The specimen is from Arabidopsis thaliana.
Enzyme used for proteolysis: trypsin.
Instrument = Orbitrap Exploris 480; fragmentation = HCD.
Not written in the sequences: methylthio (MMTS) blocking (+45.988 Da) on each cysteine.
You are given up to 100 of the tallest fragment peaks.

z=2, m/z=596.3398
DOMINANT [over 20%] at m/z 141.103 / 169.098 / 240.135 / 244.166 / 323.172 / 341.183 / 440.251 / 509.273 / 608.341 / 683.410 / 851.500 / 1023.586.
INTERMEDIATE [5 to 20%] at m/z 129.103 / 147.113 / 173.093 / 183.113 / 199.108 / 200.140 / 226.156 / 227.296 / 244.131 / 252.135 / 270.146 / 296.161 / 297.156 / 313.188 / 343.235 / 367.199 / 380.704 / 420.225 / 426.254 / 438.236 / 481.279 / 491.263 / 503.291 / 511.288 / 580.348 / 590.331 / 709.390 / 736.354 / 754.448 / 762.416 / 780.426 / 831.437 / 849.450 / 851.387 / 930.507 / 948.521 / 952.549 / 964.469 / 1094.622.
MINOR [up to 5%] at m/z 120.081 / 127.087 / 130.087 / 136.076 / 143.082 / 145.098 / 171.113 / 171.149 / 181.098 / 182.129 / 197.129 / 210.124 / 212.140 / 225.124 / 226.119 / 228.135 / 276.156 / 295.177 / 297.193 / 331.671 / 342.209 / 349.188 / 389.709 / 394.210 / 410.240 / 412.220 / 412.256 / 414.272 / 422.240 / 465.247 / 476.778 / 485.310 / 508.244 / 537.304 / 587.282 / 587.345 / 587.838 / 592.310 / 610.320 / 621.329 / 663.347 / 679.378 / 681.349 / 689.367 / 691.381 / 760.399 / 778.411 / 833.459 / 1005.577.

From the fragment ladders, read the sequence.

Given a precursor m/z of 596.3398 and a charge of 2+, the neutral mass equals 1190.665 Da.

The y-ion series, read from the C-terminus, with a start of 19.018 (water plus a proton):
y1 147.113: +128.095 = K
y2 244.166: +97.053 = P
y3 343.235: +99.069 = V
y4 414.272: +71.037 = A
y5 485.310: +71.038 = A
y7 683.410: +198.100 = a gap, perhaps P + T
y8 754.448: +71.038 = A
y9 851.500: +97.052 = P
y10 952.549: +101.049 = T
y11 1023.586: +71.037 = A
y12 1094.622: +71.036 = A
Last y ion to MH+: 97.05 = P

Starting from a proton (1.007), the b series reads from the N-terminus:
b2 169.098: +168.091 = a gap, perhaps A + P
b3 240.135: +71.037 = A
b4 341.183: +101.048 = T
b5 438.236: +97.053 = P
b6 509.273: +71.037 = A
b? 778.411: +269.138 = a stretch of undetermined residues
b? 849.450: +71.039 = A
b? 948.521: +99.071 = V
Last b ion to MH+ minus water: 225.14 = a gap, perhaps K + P

The steps fix PAATPA[198.100 Da]AAVPK, where a mass stands for residues that they leave open.

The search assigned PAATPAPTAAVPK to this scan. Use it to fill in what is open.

198.100 Da is PT, whose residues add up to 198.100.
Total: 1190.666 Da calculated, 1190.665 Da from the precursor.

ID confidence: near certain
Assigned peaks: [(147.113, "y1"), (244.166, "y2"), (343.235, "y3"), (414.272, "y4"), (485.310, "y5"), (683.410, "y7"), (342.209, "y7++"), (754.448, "y8"), (851.500, "y9"), (426.254, "y9++"), (952.549, "y10"), (476.778, "y10++"), (1023.586, "y11"), (1094.622, "y12"), (169.098, "b2"), (240.135, "b3"), (341.183, "b4"), (438.236, "b5"), (509.273, "b6"), (778.411, "b9"), (849.450, "b10"), (948.521, "b11"), (129.103, "y1-H2O"), (130.087, "y1-NH3"), (226.156, "y2-H2O"), (1005.577, "y11-H2O"), (503.291, "y11-H2O++"), (323.172, "b4-H2O"), (420.225, "b5-H2O"), (491.263, "b6-H2O"), (689.367, "b8-H2O"), (760.399, "b9-H2O"), (831.437, "b10-H2O"), (930.507, "b11-H2O"), (141.103, "a2"), (212.140, "a3"), (313.188, "a4"), (410.240, "a5"), (481.279, "a6"), (143.082, "internal AA"), (145.098, "internal AT-CO"), (171.113, "internal AV"), (173.093, "internal AT"), (181.098, "internal TP-H2O"), (197.129, "internal VP"), (199.108, "internal TP"), (226.119, "internal AAT-H2O"), (244.131, "internal AAT"), (252.135, "internal ATP-H2O"), (270.146, "internal ATP"), (367.199, "internal TPAP"), (440.251, "internal PTAAV"), (537.304, "internal PTAAVP")]